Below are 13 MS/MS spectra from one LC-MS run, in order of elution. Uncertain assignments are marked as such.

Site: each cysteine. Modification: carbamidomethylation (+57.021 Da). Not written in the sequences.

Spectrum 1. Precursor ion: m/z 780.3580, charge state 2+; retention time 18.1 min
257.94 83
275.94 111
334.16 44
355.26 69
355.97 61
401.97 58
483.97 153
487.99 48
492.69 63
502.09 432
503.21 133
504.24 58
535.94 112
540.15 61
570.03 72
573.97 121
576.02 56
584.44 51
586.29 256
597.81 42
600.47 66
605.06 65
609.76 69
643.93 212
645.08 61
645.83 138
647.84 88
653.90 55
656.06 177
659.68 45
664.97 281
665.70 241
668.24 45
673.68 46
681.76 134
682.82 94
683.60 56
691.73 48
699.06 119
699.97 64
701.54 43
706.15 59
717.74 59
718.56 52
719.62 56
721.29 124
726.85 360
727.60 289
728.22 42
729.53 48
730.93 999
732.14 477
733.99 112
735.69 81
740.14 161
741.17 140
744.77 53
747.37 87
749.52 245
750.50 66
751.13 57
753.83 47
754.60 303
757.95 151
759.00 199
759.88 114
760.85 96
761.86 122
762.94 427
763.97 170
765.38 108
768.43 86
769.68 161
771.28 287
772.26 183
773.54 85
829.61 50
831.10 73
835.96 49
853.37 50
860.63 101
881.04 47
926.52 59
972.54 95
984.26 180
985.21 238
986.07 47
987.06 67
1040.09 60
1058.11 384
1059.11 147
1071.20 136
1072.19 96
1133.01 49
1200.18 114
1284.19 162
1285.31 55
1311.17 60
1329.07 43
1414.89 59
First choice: TEEESPKDAAPEEK
Conf.: almost certain
Close rivals: none
Annotated peaks:
502.09  y4+
1058.11  b10+
771.28  prec-H2O++
664.97  y12++
643.93  y6+
759.00  y7+
984.26  y9+
1284.19  b12+
1059.11  b10+ 13C
1071.20  y10+
503.21  y4+ 13C
759.88  y7+ 13C
1200.18  y11+
535.94  y10++
275.94  y2+
1072.19  y10+ 13C
257.94  y2-H2O+
987.06  b9+
600.47  y11++
492.69  y9++
1311.17  y12-H2O+
1040.09  b10-H2O+
576.02  b5+
1285.31  b12+ 13C
729.53  y13++

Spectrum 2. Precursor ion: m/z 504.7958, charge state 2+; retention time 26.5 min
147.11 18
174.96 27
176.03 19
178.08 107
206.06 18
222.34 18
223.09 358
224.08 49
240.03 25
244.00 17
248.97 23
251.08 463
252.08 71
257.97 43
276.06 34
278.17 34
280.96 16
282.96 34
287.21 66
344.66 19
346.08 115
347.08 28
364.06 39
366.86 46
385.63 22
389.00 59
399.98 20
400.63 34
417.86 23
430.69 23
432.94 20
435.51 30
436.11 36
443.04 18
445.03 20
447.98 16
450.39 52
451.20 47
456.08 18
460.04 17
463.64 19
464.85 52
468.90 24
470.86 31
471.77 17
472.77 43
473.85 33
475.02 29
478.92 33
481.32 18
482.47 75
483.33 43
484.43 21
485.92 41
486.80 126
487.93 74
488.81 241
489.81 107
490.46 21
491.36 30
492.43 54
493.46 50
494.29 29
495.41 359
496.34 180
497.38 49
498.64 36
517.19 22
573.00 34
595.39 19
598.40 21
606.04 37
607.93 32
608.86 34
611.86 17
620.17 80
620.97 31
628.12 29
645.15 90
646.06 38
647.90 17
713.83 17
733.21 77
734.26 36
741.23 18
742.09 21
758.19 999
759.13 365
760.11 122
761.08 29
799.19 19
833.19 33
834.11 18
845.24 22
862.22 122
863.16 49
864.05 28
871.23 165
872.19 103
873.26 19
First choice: HILQQLEK
Conf.: almost certain
Close rivals: none
Annotated peaks:
758.19  y6+
251.08  b2+
759.13  y6+ 13C
495.41  prec-H2O++
223.09  a2+
871.23  y7+
862.22  b7+
346.08  b3-H2O+
872.19  y7+ 13C
645.15  y5+
620.17  b5+
733.21  b6+
389.00  y3+
863.16  b7+ 13C
257.97  y2-H2O+
364.06  b3+
646.06  y5+ 13C
734.26  b6+ 13C
276.06  y2+
620.97  b5+ 13C
628.12  y5-NH3+
845.24  b7-NH3+

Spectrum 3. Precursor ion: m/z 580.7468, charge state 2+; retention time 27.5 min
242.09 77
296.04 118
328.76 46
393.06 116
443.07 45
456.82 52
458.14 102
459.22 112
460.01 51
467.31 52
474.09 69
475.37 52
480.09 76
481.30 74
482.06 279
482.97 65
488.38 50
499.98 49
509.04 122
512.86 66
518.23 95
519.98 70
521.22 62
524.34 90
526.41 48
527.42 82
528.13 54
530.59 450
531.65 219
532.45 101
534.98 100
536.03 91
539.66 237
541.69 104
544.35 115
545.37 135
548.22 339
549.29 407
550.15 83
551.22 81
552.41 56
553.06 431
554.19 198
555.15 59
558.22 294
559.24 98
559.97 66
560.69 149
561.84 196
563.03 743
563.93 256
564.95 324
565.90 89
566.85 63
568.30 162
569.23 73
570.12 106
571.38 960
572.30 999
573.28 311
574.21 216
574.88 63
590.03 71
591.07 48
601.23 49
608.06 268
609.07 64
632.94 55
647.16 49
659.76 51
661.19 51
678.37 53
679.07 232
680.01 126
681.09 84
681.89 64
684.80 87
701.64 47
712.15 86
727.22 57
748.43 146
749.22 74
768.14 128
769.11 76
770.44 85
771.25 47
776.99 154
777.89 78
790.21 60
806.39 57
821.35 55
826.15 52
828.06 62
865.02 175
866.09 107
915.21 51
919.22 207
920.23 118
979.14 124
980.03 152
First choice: TYQSQAGENY
Conf.: almost certain
Close rivals: none
Annotated peaks:
571.38  prec-H2O++
553.06  y5+
482.06  y4+
608.06  b5+
679.07  b6+
554.19  y5+ 13C
768.14  y7+
680.01  b6+ 13C
979.14  b9+
296.04  y2+
393.06  b3+
681.09  y6+
480.09  b4+
769.11  y7+ 13C
590.03  b5-H2O+
482.97  y4+ 13C
609.07  b5+ 13C
661.19  b6-H2O+

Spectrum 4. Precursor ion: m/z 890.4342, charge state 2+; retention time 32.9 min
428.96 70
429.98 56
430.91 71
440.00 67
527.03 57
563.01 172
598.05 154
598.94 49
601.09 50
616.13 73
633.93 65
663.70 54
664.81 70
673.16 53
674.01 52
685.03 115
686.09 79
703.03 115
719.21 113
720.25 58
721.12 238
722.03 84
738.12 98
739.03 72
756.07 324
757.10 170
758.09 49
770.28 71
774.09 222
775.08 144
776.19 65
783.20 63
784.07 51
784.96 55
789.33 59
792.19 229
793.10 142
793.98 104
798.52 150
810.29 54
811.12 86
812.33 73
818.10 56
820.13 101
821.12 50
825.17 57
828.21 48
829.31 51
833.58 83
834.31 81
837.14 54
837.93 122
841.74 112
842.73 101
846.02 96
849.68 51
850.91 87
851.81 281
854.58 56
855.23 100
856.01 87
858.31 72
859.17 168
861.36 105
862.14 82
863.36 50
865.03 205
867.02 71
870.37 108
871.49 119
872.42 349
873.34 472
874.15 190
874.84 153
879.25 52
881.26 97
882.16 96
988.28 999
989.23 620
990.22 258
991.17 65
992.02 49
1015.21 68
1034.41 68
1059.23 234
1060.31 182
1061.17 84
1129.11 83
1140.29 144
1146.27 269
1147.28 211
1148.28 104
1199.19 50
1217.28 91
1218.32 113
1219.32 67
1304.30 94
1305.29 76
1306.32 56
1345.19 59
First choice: ETSSASASAPATGVTSDIK
Conf.: almost certain
Close rivals: none
Annotated peaks:
988.28  y10+
989.23  y10+ 13C
1146.27  y12+
721.12  b8+
1059.23  y11+
792.19  b9+
774.09  b9-H2O+
1147.28  y12+ 13C
1060.31  y11+ 13C
563.01  b6+ or y5+
775.08  b9-H2O+ 13C
793.10  b9+ 13C
703.03  b8-H2O+
719.21  y7+
820.13  y8+
881.26  prec-H2O++
1304.30  y14+
1217.28  b14+ or y13+
722.03  b8+ 13C
1305.29  y14+ 13C
616.13  b7-H2O+
633.93  b7+
720.25  y7+ 13C
821.12  y8+ 13C

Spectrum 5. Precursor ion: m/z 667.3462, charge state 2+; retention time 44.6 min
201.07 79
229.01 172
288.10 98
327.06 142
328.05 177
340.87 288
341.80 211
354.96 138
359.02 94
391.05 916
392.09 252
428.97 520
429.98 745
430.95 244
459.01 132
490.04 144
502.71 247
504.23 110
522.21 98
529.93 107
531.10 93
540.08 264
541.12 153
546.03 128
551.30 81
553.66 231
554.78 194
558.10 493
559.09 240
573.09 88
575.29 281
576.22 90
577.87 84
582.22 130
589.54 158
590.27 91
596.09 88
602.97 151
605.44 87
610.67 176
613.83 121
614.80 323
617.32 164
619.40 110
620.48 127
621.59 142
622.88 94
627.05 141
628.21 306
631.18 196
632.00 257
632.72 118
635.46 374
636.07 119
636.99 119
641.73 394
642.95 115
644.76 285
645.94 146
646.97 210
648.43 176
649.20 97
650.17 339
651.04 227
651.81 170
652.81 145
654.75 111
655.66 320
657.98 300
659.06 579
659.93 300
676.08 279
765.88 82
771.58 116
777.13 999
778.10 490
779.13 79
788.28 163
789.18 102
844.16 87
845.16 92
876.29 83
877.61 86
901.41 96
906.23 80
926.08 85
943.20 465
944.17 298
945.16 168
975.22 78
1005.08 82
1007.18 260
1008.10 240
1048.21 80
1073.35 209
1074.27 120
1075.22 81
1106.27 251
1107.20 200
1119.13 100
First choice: LM(+15.99)GDLGQIVPM(+15.99)K
Conf.: highly likely
Close rivals: none
Annotated peaks:
391.05  y3+
657.98  prec-H2O++
392.09  y3+ 13C
788.28  y7+
789.18  y7+ 13C
901.41  y8+

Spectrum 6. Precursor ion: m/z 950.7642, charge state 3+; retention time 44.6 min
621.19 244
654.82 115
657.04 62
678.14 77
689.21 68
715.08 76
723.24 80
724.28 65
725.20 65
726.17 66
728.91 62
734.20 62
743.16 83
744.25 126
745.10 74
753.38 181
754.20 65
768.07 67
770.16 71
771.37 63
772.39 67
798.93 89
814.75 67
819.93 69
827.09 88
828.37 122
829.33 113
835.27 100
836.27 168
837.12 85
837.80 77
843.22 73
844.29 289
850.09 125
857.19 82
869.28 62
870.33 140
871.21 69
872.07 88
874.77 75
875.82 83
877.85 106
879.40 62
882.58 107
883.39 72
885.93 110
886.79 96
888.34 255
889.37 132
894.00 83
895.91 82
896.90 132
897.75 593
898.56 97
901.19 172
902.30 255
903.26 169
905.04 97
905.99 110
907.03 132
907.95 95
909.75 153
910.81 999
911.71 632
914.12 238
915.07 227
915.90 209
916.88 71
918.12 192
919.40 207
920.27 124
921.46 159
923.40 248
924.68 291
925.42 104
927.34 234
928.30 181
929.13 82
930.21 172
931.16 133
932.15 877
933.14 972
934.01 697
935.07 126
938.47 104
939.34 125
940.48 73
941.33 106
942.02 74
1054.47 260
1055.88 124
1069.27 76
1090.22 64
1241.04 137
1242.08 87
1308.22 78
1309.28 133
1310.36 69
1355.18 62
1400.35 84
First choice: SVPSGEDAPLPTGSSLNPSTGDSSSSSSDK
Conf.: about even
Close rivals: none
Annotated peaks:
897.75  b19++
1054.47  y22++
901.19  y19++
1090.22  y23++

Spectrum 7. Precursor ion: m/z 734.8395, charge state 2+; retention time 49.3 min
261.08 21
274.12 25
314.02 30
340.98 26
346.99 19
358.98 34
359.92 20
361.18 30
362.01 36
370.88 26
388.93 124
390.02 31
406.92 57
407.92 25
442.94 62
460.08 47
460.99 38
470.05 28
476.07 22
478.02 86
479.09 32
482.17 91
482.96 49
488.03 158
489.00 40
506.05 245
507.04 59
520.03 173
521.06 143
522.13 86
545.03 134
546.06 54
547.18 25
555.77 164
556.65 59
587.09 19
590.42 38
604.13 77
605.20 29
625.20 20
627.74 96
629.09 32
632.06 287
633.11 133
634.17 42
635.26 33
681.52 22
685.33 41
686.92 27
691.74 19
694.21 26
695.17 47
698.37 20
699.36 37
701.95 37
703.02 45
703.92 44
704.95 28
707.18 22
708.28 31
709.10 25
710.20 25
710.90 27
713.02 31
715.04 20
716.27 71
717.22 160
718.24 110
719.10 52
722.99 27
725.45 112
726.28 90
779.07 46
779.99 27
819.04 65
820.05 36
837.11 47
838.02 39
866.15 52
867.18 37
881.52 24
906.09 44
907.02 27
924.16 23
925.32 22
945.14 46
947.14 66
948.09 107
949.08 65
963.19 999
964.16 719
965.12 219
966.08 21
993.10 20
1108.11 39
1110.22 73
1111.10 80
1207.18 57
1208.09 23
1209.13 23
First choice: VDGSFPSFSPTGDR
Conf.: almost certain
Close rivals: none
Annotated peaks:
963.19  y9+
964.16  y9+ 13C
632.06  y6+
506.05  b5+
555.77  y10++
488.03  b5-H2O+
545.03  y5+
633.11  y6+ 13C
725.45  prec-H2O++
627.74  y12++
482.17  y9++
478.02  a5+
507.04  b5+ 13C
546.06  y5+ 13C
866.15  y8+
837.11  b8+
779.07  y7+
867.18  y8+ 13C
358.98  b4+
779.99  y7+ 13C
340.98  b4-H2O+
924.16  b9+
346.99  y3+

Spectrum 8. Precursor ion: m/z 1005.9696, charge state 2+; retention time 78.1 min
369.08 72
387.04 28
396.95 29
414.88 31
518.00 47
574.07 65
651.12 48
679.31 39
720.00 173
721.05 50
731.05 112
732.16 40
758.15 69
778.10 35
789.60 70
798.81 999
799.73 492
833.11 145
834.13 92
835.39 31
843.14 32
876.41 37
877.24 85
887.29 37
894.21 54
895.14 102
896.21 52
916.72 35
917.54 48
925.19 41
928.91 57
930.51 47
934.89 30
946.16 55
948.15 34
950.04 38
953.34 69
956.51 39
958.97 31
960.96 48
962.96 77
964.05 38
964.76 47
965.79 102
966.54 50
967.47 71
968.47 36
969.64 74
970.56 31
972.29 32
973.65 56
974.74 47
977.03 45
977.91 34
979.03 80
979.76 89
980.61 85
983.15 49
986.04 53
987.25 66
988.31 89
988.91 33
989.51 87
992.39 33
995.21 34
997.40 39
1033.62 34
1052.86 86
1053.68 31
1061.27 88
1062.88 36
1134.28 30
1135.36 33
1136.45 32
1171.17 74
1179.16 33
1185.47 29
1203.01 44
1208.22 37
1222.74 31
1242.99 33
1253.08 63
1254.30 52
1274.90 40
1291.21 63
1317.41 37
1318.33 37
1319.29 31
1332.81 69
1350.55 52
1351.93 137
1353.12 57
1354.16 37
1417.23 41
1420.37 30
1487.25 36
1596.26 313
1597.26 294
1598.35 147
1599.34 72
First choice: EEGVPFGSFDILSDDEVR
Conf.: almost certain
Close rivals: none
Annotated peaks:
798.81  y14++
1596.26  y14+
1597.26  y14+ 13C
720.00  y6+
833.11  y7+
834.13  y7+ 13C
1061.27  y9+
877.24  y16++
946.16  y8+
721.05  y6+ 13C
518.00  y4+
950.04  b9+
414.88  b4+
396.95  b4-H2O+
387.04  a4+

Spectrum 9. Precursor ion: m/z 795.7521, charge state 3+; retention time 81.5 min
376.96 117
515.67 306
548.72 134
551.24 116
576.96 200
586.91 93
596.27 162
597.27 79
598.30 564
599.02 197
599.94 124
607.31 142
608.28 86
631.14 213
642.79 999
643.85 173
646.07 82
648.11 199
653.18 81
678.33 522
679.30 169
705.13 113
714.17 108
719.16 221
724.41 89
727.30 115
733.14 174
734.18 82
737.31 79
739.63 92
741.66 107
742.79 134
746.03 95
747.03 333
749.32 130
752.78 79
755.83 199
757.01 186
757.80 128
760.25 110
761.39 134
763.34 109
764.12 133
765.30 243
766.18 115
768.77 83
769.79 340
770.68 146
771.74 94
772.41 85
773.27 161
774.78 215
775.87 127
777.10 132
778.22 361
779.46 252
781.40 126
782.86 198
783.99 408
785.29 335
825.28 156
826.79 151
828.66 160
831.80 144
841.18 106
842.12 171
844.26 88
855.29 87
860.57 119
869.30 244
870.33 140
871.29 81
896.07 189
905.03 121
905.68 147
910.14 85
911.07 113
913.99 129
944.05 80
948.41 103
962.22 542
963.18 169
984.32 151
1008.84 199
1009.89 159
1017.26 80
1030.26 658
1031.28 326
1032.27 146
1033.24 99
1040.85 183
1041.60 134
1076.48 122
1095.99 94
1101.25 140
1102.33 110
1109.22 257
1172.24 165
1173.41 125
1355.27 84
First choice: WTVQQAAELSVAAPTIAASLDSR
Conf.: almost certain
Close rivals: none
Annotated peaks:
642.79  b12++
1030.26  y10+
598.30  b11-H2O++
678.33  b13++
785.29  b7+
1031.28  y10+ 13C
515.67  y10++
869.30  b17++
719.16  y7+
576.96  y5+
648.11  y6+
607.31  b11++
905.03  b18++
376.96  y3+
551.24  y11++
714.17  b6+
948.41  b19++
586.91  y12++

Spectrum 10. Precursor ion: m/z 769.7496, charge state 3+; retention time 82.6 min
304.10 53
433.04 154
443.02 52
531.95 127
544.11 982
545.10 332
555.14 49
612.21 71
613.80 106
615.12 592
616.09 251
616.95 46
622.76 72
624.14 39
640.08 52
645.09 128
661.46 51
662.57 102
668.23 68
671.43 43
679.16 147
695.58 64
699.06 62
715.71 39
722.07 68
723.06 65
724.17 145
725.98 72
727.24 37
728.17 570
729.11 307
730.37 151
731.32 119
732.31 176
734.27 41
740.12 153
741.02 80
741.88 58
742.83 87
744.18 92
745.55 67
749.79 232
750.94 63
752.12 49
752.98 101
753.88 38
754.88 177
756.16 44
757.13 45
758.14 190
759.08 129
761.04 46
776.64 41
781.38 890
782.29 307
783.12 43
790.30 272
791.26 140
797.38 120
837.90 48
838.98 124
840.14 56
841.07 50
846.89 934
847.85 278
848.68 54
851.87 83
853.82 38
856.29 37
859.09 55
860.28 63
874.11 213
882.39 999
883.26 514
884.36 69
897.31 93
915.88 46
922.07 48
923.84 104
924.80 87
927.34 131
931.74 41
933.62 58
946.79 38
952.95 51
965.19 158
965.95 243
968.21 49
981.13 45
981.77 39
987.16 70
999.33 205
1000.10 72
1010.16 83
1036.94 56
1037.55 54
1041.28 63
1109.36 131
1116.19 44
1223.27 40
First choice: TNLNPAEVGDIVVGTVLAPGSQR
Conf.: highly likely
Close rivals: none
Annotated peaks:
882.39  b18++
544.11  y5+
846.89  b17++
781.38  b16-H2O++
615.12  y6+
728.17  y7+
545.10  y5+ 13C
729.11  y7+ 13C
790.30  b16++
616.09  y6+ 13C
740.12  b7+
923.84  y19-H2O++
741.02  b7+ 13C
443.02  b4+

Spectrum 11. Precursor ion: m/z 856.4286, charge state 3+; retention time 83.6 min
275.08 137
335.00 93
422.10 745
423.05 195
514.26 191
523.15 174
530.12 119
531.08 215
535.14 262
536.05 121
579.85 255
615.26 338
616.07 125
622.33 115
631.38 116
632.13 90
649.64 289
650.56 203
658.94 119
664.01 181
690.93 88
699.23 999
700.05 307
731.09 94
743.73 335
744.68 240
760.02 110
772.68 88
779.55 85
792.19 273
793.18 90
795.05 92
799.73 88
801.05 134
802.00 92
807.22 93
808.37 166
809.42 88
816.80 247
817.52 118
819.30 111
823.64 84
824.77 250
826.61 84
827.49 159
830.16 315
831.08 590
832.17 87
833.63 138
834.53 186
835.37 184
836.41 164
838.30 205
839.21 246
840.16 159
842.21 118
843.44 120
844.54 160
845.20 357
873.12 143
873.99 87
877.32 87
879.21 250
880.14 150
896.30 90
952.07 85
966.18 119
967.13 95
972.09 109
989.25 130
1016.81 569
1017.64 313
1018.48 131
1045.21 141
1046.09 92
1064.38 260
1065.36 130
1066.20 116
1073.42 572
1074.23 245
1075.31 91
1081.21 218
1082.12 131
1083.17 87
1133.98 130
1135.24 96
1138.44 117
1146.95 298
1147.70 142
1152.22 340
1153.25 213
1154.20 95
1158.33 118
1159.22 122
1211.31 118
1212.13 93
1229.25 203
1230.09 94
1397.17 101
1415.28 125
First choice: QM(+15.99)VQEGALTALASVADSSQELFQK
Conf.: almost certain
Close rivals: none
Annotated peaks:
699.23  b14-H2O++
422.10  y3+
1073.42  b21++
1016.81  b20++
845.20  b17++
1152.22  y10+
615.26  b12++
743.73  b15++
1146.95  b22++ or y22++
792.19  y6+
535.14  y4+
1064.38  y9-NH3+ or b21-H2O++
879.21  y7+
1081.21  y9+
1153.25  y10+ 13C
423.05  y3+ 13C
664.01  y5+
880.14  y7+ 13C
873.12  b8+
1045.21  b10+
275.08  y2+
1082.12  y9+ 13C
536.05  y4+ 13C
658.94  b13++
966.18  y8+
1158.33  b11+
760.02  b7+
1046.09  b10+ 13C
793.18  y6+ 13C
632.13  b5+
873.99  b8+ 13C

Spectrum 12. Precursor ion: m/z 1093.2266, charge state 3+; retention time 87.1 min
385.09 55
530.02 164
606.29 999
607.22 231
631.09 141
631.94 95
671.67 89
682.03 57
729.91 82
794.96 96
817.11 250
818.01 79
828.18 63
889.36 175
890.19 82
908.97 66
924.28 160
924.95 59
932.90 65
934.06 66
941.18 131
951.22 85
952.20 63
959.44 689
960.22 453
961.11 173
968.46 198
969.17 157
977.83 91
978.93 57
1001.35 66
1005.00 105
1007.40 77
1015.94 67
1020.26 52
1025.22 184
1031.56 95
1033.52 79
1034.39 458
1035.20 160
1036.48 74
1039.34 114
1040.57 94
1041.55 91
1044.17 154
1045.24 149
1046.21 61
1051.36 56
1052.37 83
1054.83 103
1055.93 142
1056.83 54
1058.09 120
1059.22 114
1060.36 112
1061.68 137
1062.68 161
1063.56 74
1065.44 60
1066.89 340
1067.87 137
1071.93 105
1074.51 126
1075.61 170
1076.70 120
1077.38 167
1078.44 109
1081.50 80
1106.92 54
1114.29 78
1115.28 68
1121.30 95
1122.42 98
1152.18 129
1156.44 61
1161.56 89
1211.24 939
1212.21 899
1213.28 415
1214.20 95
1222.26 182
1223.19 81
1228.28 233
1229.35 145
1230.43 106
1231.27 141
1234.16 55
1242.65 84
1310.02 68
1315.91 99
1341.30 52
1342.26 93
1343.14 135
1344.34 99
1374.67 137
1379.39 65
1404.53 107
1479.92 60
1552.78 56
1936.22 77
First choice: LINEPVEGEGNLLSQLASAMPPTVSVTPEER
Conf.: highly likely
Close rivals: none
Annotated peaks:
606.29  y11++
1211.24  y11+
1212.21  y11+ 13C
959.44  b19-H2O++
1034.39  b20++
817.11  y7+
968.46  b19++
889.36  b17++
530.02  y4+
1231.27  b24++
631.09  y5+
1374.67  b27++
1152.18  b11+
1404.53  y27++
1342.26  y12+
671.67  y12++
729.91  y6+
818.01  y7+ 13C
1114.29  y10+
1115.28  y10+ 13C
932.90  b18++
1020.26  b10-H2O+

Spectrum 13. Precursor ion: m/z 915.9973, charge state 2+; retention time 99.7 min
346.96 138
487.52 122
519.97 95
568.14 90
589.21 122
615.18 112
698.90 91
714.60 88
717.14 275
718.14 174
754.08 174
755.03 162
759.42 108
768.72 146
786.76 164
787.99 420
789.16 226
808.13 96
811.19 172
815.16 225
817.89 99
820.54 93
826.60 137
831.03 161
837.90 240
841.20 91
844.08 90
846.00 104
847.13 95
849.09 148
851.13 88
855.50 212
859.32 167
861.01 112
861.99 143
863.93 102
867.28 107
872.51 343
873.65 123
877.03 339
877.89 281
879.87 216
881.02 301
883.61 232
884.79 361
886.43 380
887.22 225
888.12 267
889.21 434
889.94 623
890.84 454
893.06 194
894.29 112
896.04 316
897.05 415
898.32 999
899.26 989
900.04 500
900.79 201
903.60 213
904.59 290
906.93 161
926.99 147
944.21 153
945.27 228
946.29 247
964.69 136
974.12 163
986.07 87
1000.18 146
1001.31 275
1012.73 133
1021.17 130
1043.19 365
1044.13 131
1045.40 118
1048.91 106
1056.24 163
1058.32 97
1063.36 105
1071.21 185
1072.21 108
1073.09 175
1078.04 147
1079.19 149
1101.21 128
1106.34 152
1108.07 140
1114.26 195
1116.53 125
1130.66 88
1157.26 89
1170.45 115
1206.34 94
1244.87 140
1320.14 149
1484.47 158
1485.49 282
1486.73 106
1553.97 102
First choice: VALDDFVALVAQEIAEK
Conf.: highly likely
Close rivals: none
Annotated peaks:
787.99  y7+
1043.19  b10+
717.14  y6+
789.16  y7+ 13C
1114.26  b11+
1071.21  y10+
906.93  prec-H2O++
831.03  b8+ or y15++
1484.47  b14+
944.21  b9+
1000.18  y9+
346.96  y3+
1044.13  b10+ 13C
589.21  y5+
1170.45  y11+
1072.21  y10+ 13C

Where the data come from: Untargeted LC-MS runs of samples labelled Opuntia (prickly pear cactus), in two groups coded E and EndoR that were acquired on different occasions. Peptides were generated by digestion with trypsin. Fragmentation: CID. Expect fragment mass errors of up to 0.5 m/z.